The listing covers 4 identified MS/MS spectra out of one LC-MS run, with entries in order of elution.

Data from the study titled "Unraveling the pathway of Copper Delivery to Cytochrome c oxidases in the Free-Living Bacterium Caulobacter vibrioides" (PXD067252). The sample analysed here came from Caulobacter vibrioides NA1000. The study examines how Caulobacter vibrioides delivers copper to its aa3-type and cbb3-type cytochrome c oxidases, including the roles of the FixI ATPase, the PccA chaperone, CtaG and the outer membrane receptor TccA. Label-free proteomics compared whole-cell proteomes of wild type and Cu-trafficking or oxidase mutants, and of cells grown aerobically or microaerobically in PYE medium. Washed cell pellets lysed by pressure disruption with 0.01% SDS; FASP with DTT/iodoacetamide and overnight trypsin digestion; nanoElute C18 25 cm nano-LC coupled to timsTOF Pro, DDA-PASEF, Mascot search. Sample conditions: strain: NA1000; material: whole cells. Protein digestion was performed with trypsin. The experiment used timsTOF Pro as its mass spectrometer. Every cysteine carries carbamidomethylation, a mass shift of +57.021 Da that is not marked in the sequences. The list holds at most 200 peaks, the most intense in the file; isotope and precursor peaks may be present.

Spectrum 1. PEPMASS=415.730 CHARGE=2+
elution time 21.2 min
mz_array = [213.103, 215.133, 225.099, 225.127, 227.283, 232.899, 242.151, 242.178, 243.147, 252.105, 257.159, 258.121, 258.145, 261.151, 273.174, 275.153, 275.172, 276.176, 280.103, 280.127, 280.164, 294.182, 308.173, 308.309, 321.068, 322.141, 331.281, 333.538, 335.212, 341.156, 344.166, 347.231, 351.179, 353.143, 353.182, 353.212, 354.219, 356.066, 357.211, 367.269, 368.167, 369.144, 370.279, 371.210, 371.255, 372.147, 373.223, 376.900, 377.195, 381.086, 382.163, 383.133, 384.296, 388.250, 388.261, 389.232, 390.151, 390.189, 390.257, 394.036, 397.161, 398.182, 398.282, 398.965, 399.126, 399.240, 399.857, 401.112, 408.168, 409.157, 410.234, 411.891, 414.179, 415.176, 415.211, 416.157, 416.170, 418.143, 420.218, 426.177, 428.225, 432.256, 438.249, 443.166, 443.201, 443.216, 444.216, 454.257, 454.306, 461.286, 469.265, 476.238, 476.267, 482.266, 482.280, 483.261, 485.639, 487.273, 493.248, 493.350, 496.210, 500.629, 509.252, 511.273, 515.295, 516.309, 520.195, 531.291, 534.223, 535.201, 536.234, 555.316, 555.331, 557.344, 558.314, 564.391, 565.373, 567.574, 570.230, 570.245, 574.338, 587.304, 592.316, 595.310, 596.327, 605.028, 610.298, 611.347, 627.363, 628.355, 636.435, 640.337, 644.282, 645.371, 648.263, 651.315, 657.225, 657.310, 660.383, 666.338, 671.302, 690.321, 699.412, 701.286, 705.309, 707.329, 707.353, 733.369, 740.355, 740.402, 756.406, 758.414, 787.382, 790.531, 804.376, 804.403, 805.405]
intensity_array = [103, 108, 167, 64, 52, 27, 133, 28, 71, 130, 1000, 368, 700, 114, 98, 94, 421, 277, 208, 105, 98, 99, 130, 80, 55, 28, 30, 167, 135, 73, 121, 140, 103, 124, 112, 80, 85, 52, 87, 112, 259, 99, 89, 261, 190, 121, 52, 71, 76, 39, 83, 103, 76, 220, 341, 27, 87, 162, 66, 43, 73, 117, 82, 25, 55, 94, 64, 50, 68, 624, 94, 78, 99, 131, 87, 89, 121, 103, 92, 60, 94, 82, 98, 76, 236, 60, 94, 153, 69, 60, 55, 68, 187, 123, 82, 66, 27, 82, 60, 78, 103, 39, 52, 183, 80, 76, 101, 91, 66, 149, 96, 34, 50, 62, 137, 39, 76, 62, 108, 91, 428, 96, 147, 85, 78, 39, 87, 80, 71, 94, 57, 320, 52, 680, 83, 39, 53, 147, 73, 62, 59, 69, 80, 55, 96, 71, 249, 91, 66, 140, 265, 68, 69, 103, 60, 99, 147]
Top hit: GQAWIQK 95%
PTMs: none | Elemental formula: C38H59N11O10
Labelled peaks:
  275.172 y2 +QK
  388.261 y3 +I
  574.338 y4 +W
  645.371 y5 +A
  443.201 b4
  257.159 y2-H2O
  258.145 y2-NH3
  628.355 y5-NH3
  756.406 y6-NH3
  426.177 b4-NH3
  666.338 b6-H2O
  415.211 a4
  371.210 int(AWI)

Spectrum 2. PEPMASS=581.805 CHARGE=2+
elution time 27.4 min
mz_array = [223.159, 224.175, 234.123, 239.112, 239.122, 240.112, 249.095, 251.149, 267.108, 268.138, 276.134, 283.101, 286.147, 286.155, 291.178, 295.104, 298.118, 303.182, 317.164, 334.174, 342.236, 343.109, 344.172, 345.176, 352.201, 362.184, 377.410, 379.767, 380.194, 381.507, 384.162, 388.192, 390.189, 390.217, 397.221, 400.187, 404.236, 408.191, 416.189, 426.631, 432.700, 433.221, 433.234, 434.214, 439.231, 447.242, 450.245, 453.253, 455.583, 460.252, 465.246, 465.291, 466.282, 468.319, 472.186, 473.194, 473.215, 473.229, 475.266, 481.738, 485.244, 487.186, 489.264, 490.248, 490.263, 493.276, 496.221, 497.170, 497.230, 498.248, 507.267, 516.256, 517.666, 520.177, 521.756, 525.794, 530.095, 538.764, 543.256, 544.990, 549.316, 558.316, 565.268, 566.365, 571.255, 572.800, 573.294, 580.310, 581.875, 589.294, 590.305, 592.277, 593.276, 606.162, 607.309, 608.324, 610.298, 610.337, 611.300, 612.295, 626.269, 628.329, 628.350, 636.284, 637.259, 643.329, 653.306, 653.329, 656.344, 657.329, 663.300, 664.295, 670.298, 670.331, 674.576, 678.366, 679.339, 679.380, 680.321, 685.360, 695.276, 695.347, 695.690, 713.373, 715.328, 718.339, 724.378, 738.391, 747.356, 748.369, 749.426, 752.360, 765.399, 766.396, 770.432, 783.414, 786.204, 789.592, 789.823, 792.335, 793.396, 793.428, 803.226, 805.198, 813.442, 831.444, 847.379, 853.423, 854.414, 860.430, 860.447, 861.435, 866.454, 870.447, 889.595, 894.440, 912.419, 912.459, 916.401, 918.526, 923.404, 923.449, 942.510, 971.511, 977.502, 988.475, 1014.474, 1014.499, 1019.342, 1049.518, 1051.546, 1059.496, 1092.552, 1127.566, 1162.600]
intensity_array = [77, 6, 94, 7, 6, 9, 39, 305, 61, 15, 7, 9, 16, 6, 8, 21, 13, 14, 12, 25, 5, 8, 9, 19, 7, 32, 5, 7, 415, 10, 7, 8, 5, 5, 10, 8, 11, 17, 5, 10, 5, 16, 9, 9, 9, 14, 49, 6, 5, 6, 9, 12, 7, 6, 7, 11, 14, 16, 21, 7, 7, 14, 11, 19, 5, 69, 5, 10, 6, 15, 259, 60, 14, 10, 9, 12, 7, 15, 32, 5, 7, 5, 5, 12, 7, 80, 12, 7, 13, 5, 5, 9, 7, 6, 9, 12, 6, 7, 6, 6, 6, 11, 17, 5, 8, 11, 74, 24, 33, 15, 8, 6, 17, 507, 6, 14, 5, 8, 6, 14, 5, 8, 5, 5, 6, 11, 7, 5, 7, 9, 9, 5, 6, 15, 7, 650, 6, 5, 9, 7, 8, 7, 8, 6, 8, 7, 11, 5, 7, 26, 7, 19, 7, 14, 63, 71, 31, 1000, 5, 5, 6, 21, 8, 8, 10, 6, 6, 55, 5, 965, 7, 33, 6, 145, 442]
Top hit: LHELYGFQR 99%
PTMs: none | Elemental formula: C54H79N15O14
Labelled peaks:
  303.182 y2 +QR
  450.245 y3 +F
  507.267 y4 +G
  670.331 y5 +Y
  783.414 y6 +L
  912.459 y7 +E
  1049.518 y8 +H
  251.149 b2 +LH
  380.194 b3 +E
  493.276 b4 +L
  656.344 b5 +Y
  860.430 b7 +GF
  286.147 y2-NH3
  433.221 y3-NH3
  653.306 y5-NH3
  766.396 y6-NH3
  894.440 y7-H2O
  516.256 y8-H2O++
  362.184 b3-H2O
  475.266 b4-H2O
  695.347 b6-H2O
  223.159 a2
  352.201 a3
  572.800 prec-H2O++
  573.294 prec-NH3++
  1162.600 prec
  239.112 int(HE-CO)
  267.108 int(HE)
  276.134 int(FQ)
  334.174 int(LYG)
  496.221 int(YGFQ)
  543.256 int(HELY)
  861.435 b7 M+1

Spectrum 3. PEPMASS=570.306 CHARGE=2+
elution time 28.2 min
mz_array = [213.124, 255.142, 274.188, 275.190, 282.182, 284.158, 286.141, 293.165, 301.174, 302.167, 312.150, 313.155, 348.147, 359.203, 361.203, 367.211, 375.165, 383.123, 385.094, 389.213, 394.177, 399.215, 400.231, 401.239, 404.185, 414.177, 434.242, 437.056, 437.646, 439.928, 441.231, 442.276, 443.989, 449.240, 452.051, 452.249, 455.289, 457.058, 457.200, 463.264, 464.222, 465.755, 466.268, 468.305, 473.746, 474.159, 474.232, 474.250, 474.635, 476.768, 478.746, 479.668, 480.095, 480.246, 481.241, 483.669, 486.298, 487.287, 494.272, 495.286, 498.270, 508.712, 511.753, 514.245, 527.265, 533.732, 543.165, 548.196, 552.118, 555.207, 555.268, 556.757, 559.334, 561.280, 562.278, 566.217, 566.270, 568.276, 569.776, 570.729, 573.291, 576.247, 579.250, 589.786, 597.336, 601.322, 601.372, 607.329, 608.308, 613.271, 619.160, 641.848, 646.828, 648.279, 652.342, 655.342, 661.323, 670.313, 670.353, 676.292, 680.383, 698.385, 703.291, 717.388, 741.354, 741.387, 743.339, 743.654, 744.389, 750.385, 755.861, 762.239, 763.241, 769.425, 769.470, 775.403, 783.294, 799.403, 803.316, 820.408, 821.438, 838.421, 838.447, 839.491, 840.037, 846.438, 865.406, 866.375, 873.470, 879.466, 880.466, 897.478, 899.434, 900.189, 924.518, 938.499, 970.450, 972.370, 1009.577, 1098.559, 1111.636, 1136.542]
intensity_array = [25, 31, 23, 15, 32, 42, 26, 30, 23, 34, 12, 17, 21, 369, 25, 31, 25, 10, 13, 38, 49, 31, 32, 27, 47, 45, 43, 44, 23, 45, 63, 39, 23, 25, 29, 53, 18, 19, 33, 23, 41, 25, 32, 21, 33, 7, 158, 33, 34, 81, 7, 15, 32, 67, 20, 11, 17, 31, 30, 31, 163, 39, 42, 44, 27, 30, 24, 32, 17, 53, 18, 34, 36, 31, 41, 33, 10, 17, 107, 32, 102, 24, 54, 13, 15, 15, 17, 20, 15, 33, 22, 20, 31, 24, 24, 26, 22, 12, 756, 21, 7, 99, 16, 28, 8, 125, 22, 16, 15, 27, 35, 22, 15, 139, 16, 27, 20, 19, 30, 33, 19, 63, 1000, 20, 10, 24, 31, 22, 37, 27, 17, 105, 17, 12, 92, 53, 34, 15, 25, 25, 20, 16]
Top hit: TSLPAPVDPSR 99%
PTMs: none | Elemental formula: C49H82N14O17
Labelled peaks:
  359.203 y3 +PSR
  474.232 y4 +D
  573.291 y5 +V
  670.353 y6 +P
  741.387 y7 +A
  838.447 y8 +P
  302.167 b3 +TSL
  457.200 y4-NH3
  652.342 y6-H2O
  284.158 b3-H2O
  452.249 b5-H2O
  282.182 int(LPA)
  480.246 int(PAPVD)

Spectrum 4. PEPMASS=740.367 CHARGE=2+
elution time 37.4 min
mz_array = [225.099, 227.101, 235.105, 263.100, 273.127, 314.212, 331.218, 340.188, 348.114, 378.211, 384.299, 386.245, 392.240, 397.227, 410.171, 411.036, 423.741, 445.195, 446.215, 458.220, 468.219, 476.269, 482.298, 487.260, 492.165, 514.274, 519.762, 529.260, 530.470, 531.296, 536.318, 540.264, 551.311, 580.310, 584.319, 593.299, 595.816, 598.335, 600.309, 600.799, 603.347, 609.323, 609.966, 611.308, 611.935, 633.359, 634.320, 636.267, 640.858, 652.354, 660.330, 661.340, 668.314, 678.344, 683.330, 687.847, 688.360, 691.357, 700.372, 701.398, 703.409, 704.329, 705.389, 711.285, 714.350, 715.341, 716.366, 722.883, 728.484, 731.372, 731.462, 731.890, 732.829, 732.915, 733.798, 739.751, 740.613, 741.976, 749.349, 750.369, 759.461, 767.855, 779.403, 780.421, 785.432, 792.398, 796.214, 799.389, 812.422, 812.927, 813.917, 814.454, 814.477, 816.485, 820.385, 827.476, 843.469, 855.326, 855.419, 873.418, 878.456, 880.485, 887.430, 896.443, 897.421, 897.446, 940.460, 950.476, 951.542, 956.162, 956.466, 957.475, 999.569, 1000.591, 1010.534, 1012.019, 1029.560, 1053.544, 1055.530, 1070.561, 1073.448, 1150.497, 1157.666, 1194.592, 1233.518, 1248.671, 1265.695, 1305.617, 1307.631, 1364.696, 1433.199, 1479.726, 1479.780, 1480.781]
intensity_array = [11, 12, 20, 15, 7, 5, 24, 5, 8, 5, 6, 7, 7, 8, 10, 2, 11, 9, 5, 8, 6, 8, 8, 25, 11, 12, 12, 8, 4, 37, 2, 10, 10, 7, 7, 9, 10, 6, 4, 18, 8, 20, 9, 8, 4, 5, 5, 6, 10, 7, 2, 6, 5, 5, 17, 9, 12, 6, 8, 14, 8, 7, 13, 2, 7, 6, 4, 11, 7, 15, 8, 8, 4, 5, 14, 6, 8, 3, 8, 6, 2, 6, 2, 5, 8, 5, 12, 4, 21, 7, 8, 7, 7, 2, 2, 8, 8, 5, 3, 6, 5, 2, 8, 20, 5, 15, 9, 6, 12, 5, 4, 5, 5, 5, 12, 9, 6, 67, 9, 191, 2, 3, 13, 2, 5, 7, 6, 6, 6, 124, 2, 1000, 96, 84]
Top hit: DFFPEIAEAERR 99%
PTMs: none | Elemental formula: C66H98N18O21
Labelled peaks:
  331.218 y2 +RR
  531.296 y4 +AE
  660.330 y5 +E
  731.372 y6 +A
  487.260 y8++ +EI
  1070.561 y9 +P
  609.323 y10++ +F
  1364.696 y11 +F
  263.100 b2 +DF
  410.171 b3 +F
  636.267 b5 +PE
  749.349 b6 +I
  820.385 b7 +A
  1305.617 b11
  514.274 y4-NH3
  714.350 y6-NH3
  956.466 y8-NH3
  1053.544 y9-NH3
  600.309 y10-H2O++
  600.799 y10-NH3++
  235.105 a2
  1479.726 prec
  340.188 int(PEI)
  540.264 int(PEIAE)